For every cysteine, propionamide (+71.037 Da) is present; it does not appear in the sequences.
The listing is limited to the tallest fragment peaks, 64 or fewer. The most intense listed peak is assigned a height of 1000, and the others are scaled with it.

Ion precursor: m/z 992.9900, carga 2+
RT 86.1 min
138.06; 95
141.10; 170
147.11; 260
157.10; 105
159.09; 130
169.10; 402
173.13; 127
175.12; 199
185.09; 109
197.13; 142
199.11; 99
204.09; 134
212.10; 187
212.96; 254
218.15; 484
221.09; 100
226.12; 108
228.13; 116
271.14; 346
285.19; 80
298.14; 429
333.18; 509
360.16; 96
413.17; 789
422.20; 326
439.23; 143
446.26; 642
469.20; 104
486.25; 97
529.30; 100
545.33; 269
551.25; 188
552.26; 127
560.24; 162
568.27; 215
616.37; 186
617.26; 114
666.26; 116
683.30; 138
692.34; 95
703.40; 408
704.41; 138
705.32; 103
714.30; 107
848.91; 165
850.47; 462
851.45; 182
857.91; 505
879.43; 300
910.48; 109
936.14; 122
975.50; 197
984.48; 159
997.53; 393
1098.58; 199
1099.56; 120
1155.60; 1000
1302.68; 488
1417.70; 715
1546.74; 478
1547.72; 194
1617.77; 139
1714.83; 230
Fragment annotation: 147.11 = y1 +K; 218.15 = y2 +A; 333.18 = y3 +D; 446.26 = y4 +I; 545.33 = y5 +V; 616.37 = y6 +A; 703.40 = y7 +S; 850.47 = y8 +F; 997.53 = y9 +F; 1098.58 = y10 +T; 1155.60 = y11 +G; 1302.68 = y12 +F; 1417.70 = y13 +D; 1546.74 = y14 +E; 1617.77 = y15 +A; 1714.83 = y16 +P; 857.91 = y16++; 157.10 = b2 +VG; 271.14 = b3 +N; 439.23 = b5 +PA; 568.27 = b6 +E; 683.30 = b7 +D; 848.91 = y16-H2O++; 422.20 = b5-NH3; 551.25 = b6-NH3; 666.26 = b7-NH3; 984.48 = p-NH3++; 141.10 = PA-CO internal; 169.10 = PA internal; 212.10 = NP internal; 298.14 = PAE internal; 413.17 = PAED internal; 560.24 = PAEDF internal
Candidate: VGNPAEDFGTFFSAVIDAK [0.99]
Modifications: none; Theoretical neutral mass: 1983.9578 Da; Mass error: +3.8 ppm; Matched intensity: 74%; Backbone bonds with an ion: 17 of 18; Neutral mass: 1983.965 Da

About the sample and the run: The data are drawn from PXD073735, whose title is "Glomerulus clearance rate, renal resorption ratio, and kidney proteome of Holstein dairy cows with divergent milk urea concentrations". The sample under study is from Bos taurus. Conditions of this sample: strain: German Holstein; material: kidney cortex and medulla; medium: total mixed ration, 15% crude protein. Proteolysis: trypsin. The experiment used Q Exactive HF as its mass spectrometer.